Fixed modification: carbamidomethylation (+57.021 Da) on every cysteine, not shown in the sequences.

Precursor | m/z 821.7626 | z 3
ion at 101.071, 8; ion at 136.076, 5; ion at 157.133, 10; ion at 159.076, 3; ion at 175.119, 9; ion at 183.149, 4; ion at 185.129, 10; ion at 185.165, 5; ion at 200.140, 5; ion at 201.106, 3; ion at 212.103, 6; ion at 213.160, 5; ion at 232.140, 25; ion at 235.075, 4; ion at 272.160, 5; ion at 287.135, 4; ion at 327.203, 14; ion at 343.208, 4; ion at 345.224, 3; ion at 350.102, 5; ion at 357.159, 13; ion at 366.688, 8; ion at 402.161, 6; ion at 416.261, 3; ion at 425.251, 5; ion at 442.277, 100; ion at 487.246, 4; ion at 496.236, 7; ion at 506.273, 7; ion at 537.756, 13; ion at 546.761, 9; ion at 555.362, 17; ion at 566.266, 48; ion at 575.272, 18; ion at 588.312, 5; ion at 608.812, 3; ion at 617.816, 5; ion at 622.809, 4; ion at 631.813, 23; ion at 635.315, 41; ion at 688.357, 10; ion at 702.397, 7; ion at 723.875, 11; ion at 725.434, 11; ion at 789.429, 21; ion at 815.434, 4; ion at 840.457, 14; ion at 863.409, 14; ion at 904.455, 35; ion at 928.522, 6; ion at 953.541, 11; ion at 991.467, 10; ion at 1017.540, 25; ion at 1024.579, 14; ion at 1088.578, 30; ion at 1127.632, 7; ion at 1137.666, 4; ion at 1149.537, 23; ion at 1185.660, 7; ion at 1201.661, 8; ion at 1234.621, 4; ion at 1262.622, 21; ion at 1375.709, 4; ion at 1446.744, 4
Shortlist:
  RSVYEPMQTGLIAIDSM[Oxidation]IPIGR (0.99)
PTMs: oxidation on M17
Molecular formula: C107H179N29O33S2
Calculated mass: 2462.2662 Da
Explained intensity: 88%
Order not shown by the fragments: R1-V3
Peak annotations: 175.119 = y1 | 232.140 = y2 | 345.224 = y3 | 442.277 = y4 | 555.362 = y5 | 702.397 = y6 | 789.429 = y7 | 904.455 = y8 | 1017.540 = y9 | 1088.578 = y10 | 1201.661 = y11 | 343.208 = b3 | 506.273 = b4 | 635.315 = b5 | 366.688 = b6^2 | 863.409 = b7 | 991.467 = b8 | 496.236 = b8^2 | 546.761 = b9^2 | 1149.537 = b10 | 575.272 = b10^2 | 1262.622 = b11 | 631.813 = b11^2 | 1375.709 = b12 | 688.357 = b12^2 | 1446.744 = b13 | 723.875 = b13^2 | 425.251 = y4-17 | 725.434 = y7-64 | 840.457 = y8-64 | 953.541 = y9-64 | 1024.579 = y10-64 | 1137.666 = y11-64 | 537.756 = b9-18^2 | 566.266 = b10-18^2 | 622.809 = b11-18^2 | 1234.621 = a11 | 157.133 = int(IA-28) | 159.076 = int(TG) | 185.129 = int(IA) | 235.075 = int(SM[Oxidation]) | 272.160 = int(TGL) | 287.135 = int(QTG) | 350.102 = int(DSM[Oxidation]) | 357.159 = int(PMQ) | 101.071 = imm. Q | 136.076 = imm. Y

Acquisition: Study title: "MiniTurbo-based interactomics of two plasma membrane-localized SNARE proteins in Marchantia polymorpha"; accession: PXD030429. Material from Marchantia polymorpha was analysed. Digestion: trypsin. Spectra were acquired by HCD fragmentation; the instrument was Q Exactive.